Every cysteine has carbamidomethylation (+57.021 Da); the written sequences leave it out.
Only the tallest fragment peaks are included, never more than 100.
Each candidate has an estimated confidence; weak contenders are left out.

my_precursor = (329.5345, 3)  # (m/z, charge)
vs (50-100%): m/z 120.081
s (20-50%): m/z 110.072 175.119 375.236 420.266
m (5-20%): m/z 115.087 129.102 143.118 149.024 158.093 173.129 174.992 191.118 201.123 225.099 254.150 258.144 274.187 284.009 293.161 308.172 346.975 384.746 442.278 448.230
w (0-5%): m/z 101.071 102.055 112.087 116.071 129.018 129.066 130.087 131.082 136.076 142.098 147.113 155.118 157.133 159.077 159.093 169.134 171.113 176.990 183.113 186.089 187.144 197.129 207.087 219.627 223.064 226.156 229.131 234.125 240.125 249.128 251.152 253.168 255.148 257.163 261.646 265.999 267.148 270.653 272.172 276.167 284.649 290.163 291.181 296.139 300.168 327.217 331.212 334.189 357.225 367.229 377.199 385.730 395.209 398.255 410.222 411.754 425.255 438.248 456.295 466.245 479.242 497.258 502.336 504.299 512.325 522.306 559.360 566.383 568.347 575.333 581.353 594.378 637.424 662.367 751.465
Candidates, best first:
  FAGLRPVAR | very high
Molecular formula: C45H75N15O10
Precursor error: -0.5 ppm
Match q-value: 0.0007
Protein: DNA-binding transcriptional regulator BolA (bolA, Q9KPS0)
Species: Vibrio cholerae
Neutral mass: 985.582 Da
Stretches of unproven order: G3-R5, P6-A8
Identified fragments: [(175.119, "y1"), (442.278, "y4"), (384.746, "y7^2"), (420.266, "y8^2"), (158.093, "y1-NH3"), (229.131, "y2-NH3"), (327.217, "y3-H2O"), (425.255, "y4-NH3"), (581.353, "y5-NH3"), (291.181, "y5-NH3^2"), (751.465, "y7-NH3"), (411.754, "y8-NH3^2"), (191.118, "a2"), (112.087, "R-NH3 immonium"), (120.081, "F immonium")]

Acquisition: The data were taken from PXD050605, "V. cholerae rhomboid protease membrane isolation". Species: Vibrio cholerae O1 biovar El Tor str. N16961. Proteolysis: trypsin. MS instrument: Orbitrap Fusion Lumos.